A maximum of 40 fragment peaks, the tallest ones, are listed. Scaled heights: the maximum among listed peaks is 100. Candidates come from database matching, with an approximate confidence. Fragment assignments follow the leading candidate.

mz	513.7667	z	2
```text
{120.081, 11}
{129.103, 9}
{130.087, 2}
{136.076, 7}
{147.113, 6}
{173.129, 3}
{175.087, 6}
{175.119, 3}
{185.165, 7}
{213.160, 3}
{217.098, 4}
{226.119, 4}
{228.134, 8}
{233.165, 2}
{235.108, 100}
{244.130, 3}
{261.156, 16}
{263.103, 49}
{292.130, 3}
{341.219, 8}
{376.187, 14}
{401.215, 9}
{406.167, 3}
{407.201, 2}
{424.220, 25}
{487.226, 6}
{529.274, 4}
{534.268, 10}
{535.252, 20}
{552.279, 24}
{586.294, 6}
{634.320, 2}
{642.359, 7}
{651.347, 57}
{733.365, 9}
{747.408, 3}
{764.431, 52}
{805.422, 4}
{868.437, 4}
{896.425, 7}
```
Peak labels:
147.113: y1 +K
261.156: y2 +N
424.220: y3 +Y
552.279: y4 +Q
651.347: y5 +V
764.431: y6 +L
263.103: b2 +DF
376.187: b3 +L
129.103: y1-H2O
130.087: y1-NH3
244.130: y2-NH3
534.268: y4-H2O
535.252: y4-NH3
634.320: y5-NH3
747.408: y6-NH3
586.294: b5-NH3
235.108: a2
185.165: internal LV-CO
213.160: internal LV
228.134: internal VQ
292.130: internal QY
341.219: internal LVQ
120.081: immonium F
136.076: immonium Y
Sequences that fit:
* DFLVQYNK - near certain, 99%
Mods: none | Monoisotopic mass: 1025.5182 Da | Mass error: +0.6 ppm | Backbone bonds with an ion: 6 of 7 | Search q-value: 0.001 | Order not fixed by the main ion series: D1-F2

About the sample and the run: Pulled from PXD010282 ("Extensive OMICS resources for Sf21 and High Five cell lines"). Species in the dataset: Spodoptera frugiperda and Trichoplusia ni. Conditions of this sample: strain: High Five; material: cells; extract: tryptic peptides, high pH reversed-phase prefractionated; method: MaxQuant Andromeda peak list, HCD FTMS. Protease used: trypsin. Fragment peaks have been charge-reduced to 1+ wherever their charge could be determined.